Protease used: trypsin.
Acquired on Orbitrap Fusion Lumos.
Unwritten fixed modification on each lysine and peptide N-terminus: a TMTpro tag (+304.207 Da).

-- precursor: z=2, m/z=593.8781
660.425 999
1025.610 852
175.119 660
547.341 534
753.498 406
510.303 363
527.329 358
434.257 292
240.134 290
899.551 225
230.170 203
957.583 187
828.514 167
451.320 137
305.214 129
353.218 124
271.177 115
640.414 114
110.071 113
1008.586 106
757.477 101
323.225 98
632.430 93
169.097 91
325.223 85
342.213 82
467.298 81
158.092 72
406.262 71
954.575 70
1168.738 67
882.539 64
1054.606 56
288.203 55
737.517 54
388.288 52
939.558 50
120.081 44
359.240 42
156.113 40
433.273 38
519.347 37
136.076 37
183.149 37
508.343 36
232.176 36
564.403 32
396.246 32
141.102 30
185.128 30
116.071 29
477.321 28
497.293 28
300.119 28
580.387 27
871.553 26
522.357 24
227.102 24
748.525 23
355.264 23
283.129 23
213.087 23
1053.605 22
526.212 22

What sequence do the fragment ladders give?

Given a precursor m/z of 593.8781 and a charge of 2+, the neutral mass equals 1185.742 Da.

The y series is read from the C-terminus and starts from water plus a proton (19.018):
y1 175.119: +156.101 = R
y2 288.203: +113.084 = L/I
y3 359.240: +71.037 = A
y5 527.329: +168.089 = possibly A + P
y6 640.414: +113.085 = L/I
y7 753.498: +113.084 = L/I
From the final y ion to the full peptide (MH+): 433.25 = E with the terminal +304.21

Starting from a proton (1.007), the b series reads from the N-terminus:
b1 434.257: +433.250 = E with the terminal +304.21
b2 547.341: +113.084 = L/I
b3 660.425: +113.084 = L/I
b4 757.477: +97.052 = P
b5 828.514: +71.037 = A
b6 899.551: +71.037 = A
Interval from the last b ion to the full peptide (MH+ less H2O): 269.19 = possibly L/I + R

The sequence assigned to this spectrum is ELIPAAIR, and its computed mass is 1185.741 Da. The masses do not tell L from I, so that choice is not read from the ladders.

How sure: 0.99
Assigned peaks:
ion	m/z
internal PA-CO	141.10
y1-NH3	158.09
internal PA	169.10
y1	175.12
internal AI	185.13
internal PAA	240.13
y2-NH3	271.18
y2	288.20
intact tag	305.21
y3-NH3	342.21
internal IPAA	353.22
y3	359.24
a1	406.26
b1	434.26
y5-NH3	510.30
a2	519.35
y5	527.33
b2	547.34
a3	632.43
y6	640.41
b3	660.43
y7	753.50
b4	757.48
b5	828.51
a6	871.55
b6	899.55